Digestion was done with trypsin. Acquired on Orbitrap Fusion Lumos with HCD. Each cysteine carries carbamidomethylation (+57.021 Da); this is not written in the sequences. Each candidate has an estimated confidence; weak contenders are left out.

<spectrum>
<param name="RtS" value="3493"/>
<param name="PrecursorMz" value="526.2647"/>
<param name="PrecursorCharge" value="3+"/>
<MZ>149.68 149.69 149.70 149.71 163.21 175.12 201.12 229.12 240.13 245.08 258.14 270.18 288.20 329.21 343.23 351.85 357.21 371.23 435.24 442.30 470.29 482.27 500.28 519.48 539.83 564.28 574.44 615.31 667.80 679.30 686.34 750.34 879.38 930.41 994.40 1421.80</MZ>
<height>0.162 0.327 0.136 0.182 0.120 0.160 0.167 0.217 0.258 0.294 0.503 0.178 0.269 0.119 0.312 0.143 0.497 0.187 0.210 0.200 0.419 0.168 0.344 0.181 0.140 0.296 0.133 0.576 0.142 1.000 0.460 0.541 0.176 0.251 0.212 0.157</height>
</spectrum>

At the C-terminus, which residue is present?
The residue is arginine (R).

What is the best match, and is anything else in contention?
LSGLVLDEADEM(ox)LR
Estimated probability: 99%

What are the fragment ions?
175.12  y(1)
288.20  y(2)
435.24  y(3)
564.28  y(4)
679.30  y(5)
750.34  y(6)
879.38  y(7)
994.40  y(8)
201.12  b(2)
258.14  b(3)
371.23  b(4)
470.29  b(5)
500.28  y(4)-CH4SO
615.31  y(5)-CH4SO
686.34  y(6)-CH4SO
930.41  y(8)-CH4SO
240.13  b(3)-H2O
343.23  a(4)
442.30  a(5)
229.12  int(LD)
245.08  int(DE)
270.18  int(GLV)
357.21  int(SGLV)

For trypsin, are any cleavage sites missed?
No missed cleavages.